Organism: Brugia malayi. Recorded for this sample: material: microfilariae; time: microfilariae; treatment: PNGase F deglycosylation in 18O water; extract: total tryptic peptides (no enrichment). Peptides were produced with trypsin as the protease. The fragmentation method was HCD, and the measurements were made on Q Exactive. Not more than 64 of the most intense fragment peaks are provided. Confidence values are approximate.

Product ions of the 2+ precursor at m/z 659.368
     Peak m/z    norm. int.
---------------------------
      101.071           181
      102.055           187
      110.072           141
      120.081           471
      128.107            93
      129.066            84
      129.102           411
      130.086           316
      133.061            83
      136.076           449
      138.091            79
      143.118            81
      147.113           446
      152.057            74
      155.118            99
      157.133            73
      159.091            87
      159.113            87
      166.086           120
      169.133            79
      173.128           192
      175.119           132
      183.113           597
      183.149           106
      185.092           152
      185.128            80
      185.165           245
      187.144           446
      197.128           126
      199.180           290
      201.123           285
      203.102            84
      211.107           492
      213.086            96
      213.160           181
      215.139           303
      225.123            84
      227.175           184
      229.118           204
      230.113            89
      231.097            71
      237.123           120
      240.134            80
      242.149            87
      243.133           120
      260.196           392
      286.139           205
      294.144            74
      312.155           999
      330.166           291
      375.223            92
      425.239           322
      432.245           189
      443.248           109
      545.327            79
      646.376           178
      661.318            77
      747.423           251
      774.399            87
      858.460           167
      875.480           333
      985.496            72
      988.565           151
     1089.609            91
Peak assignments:
147.113 → y1 +K
260.196 → y2 +I
375.223 → y3 +D
432.245 → y4 +G
545.327 → y5 +L
646.376 → y6 +T
747.423 → y7 +T
875.480 → y8 +Q
988.565 → y9 +L
1089.609 → y10 +T
229.118 → b2 +[+42.0106]-SV
330.166 → b3 +T
443.248 → b4 +L
129.102 → y1-H2O
130.086 → y1-NH3
858.460 → y8-NH3
211.107 → b2-H2O
312.155 → b3-H2O
425.239 → b4-H2O
102.055 → a1
201.123 → a2
185.092 → TT-H2O internal
187.144 → TL-CO internal
197.128 → TL-H2O internal
203.102 → TT internal
215.139 → TL internal
230.113 → QT internal
242.149 → LQ internal
286.139 → LGD internal
101.071 → imm Q
Sequence: [+42.0106]-SVTLQTTLGDIK
Confidence: 0.99
Runners-up: none
PTMs: acetylation on the N-terminus | Chemical formula: C57H100N14O21 | Matched intensity: 61% | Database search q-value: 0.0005 | Species: Brugia malayi | Precursor neutral mass: 1316.721 Da